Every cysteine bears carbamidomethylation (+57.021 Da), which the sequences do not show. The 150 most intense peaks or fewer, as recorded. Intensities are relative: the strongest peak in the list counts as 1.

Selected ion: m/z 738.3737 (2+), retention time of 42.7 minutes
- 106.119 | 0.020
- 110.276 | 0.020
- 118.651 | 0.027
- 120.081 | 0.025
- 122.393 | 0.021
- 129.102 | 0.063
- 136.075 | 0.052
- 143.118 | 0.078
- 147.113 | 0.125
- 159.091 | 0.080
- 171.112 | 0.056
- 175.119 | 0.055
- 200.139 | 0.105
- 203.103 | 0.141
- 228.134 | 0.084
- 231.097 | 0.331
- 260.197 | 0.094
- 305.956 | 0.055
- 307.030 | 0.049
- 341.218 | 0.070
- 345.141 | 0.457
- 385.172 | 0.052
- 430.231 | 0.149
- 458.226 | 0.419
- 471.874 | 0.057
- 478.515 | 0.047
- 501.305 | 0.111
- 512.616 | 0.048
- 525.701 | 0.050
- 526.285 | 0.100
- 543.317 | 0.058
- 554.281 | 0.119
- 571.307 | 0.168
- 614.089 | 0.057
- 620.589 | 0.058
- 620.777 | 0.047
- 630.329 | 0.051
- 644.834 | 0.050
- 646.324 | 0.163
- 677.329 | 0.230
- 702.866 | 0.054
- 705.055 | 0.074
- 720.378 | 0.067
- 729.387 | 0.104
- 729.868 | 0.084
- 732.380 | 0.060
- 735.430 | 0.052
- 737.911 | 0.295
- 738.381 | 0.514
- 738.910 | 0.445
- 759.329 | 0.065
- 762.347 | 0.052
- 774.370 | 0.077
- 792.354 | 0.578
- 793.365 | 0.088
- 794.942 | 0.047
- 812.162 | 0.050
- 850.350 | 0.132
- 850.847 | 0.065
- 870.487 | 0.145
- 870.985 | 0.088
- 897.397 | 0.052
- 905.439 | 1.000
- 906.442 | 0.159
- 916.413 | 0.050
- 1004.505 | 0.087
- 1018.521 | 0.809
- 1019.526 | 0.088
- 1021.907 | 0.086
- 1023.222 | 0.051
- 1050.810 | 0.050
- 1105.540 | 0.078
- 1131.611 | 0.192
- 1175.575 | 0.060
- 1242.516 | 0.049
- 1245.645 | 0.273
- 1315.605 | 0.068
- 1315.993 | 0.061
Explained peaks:
129.102  y1-H2O
147.113  y1
200.139  int NL-CO
203.103  a2
228.134  int NL
231.097  b2
260.197  y2
341.218  int NLL
345.141  b3
430.231  a4
458.226  b4
543.317  a5
554.281  b5-NH3
571.307  b5
677.329  y6
729.868  parent-NH3²⁺
792.354  y7
905.439  y8
906.442  y8+i
1018.521  y9
1019.526  y9+i
1131.611  y10
1245.645  y11
Call: TENLLLDGNMDIK [0.99]
Modified residues: none; Elemental formula: C62H106N16O23S; Monoisotopic mass: 1474.7337 Da; Bond coverage: 8 of 12; Observed mass: 1474.733 Da; Residues whose order the peaks leave open: T1-E2, G8-D11

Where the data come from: Sample details: run type: standard. Fragmentation was carried out by HCD. The sample consists of synthetic peptides.